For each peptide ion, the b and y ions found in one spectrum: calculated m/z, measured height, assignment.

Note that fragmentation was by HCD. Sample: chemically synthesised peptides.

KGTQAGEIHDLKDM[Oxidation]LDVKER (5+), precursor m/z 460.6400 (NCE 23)
785.415(18) b8+
757.885(14) y12++
672.331(78) b7+
666.010(29) b18+++
628.988(137) y16+++
605.309(341) y15+++
590.289(756) b16+++
586.301(99) y14+++
575.796(65) b11++
575.300(60) y9++
543.289(156) b6+
543.287(156) y13+++
519.254(165) b10++
511.253(51) y8++
505.593(162) y12+++
486.267(23) b5+
461.741(26) b9++
459.906(112) y11+++
432.257(85) y3+
421.564(221) y10+++
415.230(103) b4+
384.200(11) b11+++
304.162(67) y2+
266.166(1000) y4++
243.637(32) b5++
216.632(28) y3++
208.119(18) b4++
186.124(11) b2+
175.119(71) y1+

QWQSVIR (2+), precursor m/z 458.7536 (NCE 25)
788.441(102) y6+
602.362(788) y5+
474.303(1000) y4+
443.204(19) b3+
394.724(36) y6++
387.271(177) y3+
315.145(136) b2+
301.685(79) y5++
288.203(340) y2+
175.119(216) y1+

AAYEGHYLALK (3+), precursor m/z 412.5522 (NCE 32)
1093.568(16) y9+
930.504(264) y8+
905.415(109) b8+
801.462(514) y7+
792.331(17) b7+
744.440(125) y6+
629.268(19) b6+
607.381(553) y5+
582.806(43) y10++
547.287(208) y9++
465.756(203) y8++
444.318(350) y4+
401.235(399) y7++
372.724(296) y6++
331.234(356) y3+
260.197(407) y2+
147.113(1000) y1+
143.081(613) b2+

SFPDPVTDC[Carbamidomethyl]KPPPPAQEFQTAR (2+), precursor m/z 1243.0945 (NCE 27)
1626.806(114) y14+
1338.680(1000) y12+
1241.627(154) y11+
1199.578(61) y21++
1147.509(312) b10+
1144.575(60) y10+
1126.044(291) y20++
1047.522(26) y9+
1020.004(863) y18++
1019.414(44) b9+
950.469(25) y8+
921.944(51) y16++
859.383(94) b8+
813.906(81) y14++
744.356(31) b7+
669.844(67) y12++
643.309(53) b6+
622.331(33) y5+
175.119(38) y1+

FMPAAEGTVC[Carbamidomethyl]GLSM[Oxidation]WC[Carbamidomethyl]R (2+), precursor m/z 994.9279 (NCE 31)
1710.740(111) y15+
1613.687(49) y14+
1542.650(165) y13+
1471.613(272) y12+
1342.570(563) y11+
1285.549(154) y10+
1184.501(348) y9+
1085.432(1000) y8+
925.402(515) y7+
904.423(41) b9+
868.380(93) y6+
855.873(718) y15++
755.296(561) y5+
668.264(163) y4+
647.286(84) b6+
543.220(31) y8++
521.229(247) y3+
518.243(84) b5+
447.206(49) b4+
376.169(78) b3+
335.150(212) y2+
279.116(284) b2+
175.119(240) y1+

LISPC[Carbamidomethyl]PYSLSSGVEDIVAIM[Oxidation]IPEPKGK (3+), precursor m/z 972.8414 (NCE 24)
1345.674(317) y25++
1302.158(367) y24++
1262.609(207) b12+
1205.587(141) b11+
1173.617(1000) y22++
1099.618(477) y10+
1043.559(257) y20++
1028.581(288) y9+
943.501(262) y18++
918.439(114) b8+
915.497(436) y8+
655.377(751) y6+
571.291(118) b5+
514.794(120) y9++
429.282(383) y4+
411.260(118) b4+
314.207(496) b3+
227.175(690) b2+
204.134(154) y2+
147.113(228) y1+

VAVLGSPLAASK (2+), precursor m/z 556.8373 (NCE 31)
1013.599(64) y11+
942.562(224) y10+
843.493(608) y9+
730.409(1000) y8+
673.388(126) y7+
586.356(223) y6+
507.303(5) y11++
471.785(36) y10++
422.250(32) y9++
383.265(58) b4+
376.219(57) y4+
337.198(13) y7++
305.182(61) y3+
293.682(9) y6++
270.181(582) b3+
234.145(46) y2+
171.113(598) b2+
147.113(48) y1+

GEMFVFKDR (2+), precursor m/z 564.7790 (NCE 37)
954.439(9) b8+
942.487(232) y7+
811.446(581) y6+
664.378(783) y5+
565.309(1000) y4+
536.268(29) y8++
471.747(61) y7++
465.180(54) b4+
418.241(191) y3+
406.227(100) y6++
332.692(61) y5++
318.112(300) b3+
290.146(100) y2+
283.158(42) y4++
187.071(473) b2+
175.119(493) y1+

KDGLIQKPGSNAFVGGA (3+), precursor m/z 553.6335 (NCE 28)
1024.579(13) b10+
876.421(12) y10+
785.423(344) b16++
783.472(61) b7+
756.912(331) b15++
728.401(700) b14++
708.386(15) y15++
679.875(152) y14++
678.867(1000) b13++
655.377(261) b6+
605.333(556) b12++
569.814(85) b11++
527.319(203) b5+
450.235(15) y5+
414.235(115) b4+
303.166(164) y4+
301.151(17) b3+
244.129(75) b2+
204.098(612) y3+
147.076(646) y2+

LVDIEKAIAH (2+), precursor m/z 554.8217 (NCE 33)
995.552(75) y9+
953.567(71) b9+
896.484(741) y8+
882.529(53) b8+
781.457(141) y7+
769.445(127) b7+
668.373(306) y6+
570.313(31) b5+
498.280(295) y9++
448.745(550) y8++
441.271(31) b4+
411.235(186) y4+
391.232(127) y7++
340.198(107) y3+
328.187(414) b3+
227.114(232) y2+
213.160(279) b2+
156.077(1000) y1+